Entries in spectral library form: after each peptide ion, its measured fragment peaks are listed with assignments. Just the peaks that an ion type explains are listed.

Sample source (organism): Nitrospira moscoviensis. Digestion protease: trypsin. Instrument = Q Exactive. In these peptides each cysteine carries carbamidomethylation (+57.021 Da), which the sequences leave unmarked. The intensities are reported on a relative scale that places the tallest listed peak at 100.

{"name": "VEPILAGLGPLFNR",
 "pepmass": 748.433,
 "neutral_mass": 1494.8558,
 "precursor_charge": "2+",
 "data": [[120.080, 13, "immonium F"], [143.117, 3, "internal GL-28"], [155.081, 3, "internal GP"], [171.113, 3, "internal GL"], [175.118, 17, "y1"], [183.148, 100, "internal PI-28"], [185.128, 5, "internal LA"], [199.107, 4, "internal EP-28"], [199.180, 7, "internal IL-28"], [201.122, 21, "a2"], [209.092, 3, "internal EP-18"], [211.143, 88, "internal PI"], [227.102, 7, "internal EP"], [227.173, 4, "internal IL"], [229.117, 26, "b2"], [242.150, 6, "internal LAG"], [268.165, 6, "internal LGP"], [272.135, 3, "y2-17"], [289.160, 8, "y2"], [324.226, 33, "internal PIL"], [326.171, 13, "b3"], [395.262, 13, "internal PILA"], [411.260, 5, "a4"], [436.227, 5, "y3"], [439.255, 4, "b4"], [452.285, 7, "internal PILAG"], [623.371, 3, "b6"], [646.363, 20, "y5"], [686.354, 6, "y6-17"], [703.384, 58, "y6"], [816.470, 14, "y7"], [856.455, 4, "y8-17"], [873.488, 74, "y8"], [944.525, 71, "y9"], [1057.609, 62, "y10"], [1170.695, 8, "y11"], [1267.747, 19, "y12"]]}
Confidence in the match: almost certain

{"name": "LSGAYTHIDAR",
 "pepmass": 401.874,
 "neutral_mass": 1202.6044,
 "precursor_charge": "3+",
 "data": [[86.097, 100, "immonium L/I"], [101.071, 3, "internal GA-28"], [110.072, 14, "immonium H"], [112.087, 5, "immonium R-17"], [129.066, 3, "internal GA"], [136.075, 30, "immonium Y"], [145.061, 10, "internal SG"], [158.092, 6, "y1-17"], [173.128, 9, "a2"], [175.118, 34, "y1"], [201.122, 4, "b2"], [216.098, 5, "internal SGA"], [246.155, 49, "y2"], [251.148, 4, "internal HI"], [306.163, 4, "y5^2"], [356.687, 5, "y6^2"], [361.182, 7, "y3"], [474.260, 6, "y4"], [611.319, 12, "y5"], [712.364, 9, "y6"], [875.420, 3, "y7"]]}
Confidence in the match: almost certain

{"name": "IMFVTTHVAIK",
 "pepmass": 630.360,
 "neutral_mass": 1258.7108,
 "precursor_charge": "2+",
 "data": [[104.053, 11, "immonium M"], [110.071, 100, "immonium H"], [120.081, 23, "immonium F"], [129.102, 22, "y1-18"], [130.086, 13, "y1-17"], [147.112, 15, "y1"], [217.136, 65, "a2"], [245.131, 46, "b2"], [260.195, 11, "y2"], [392.199, 9, "b3"], [567.366, 10, "y5"], [573.813, 8, "y10^2"], [668.407, 8, "y6"], [769.446, 16, "y7"], [868.517, 8, "y8"], [1015.581, 16, "y9"]]}
Confidence in the match: almost certain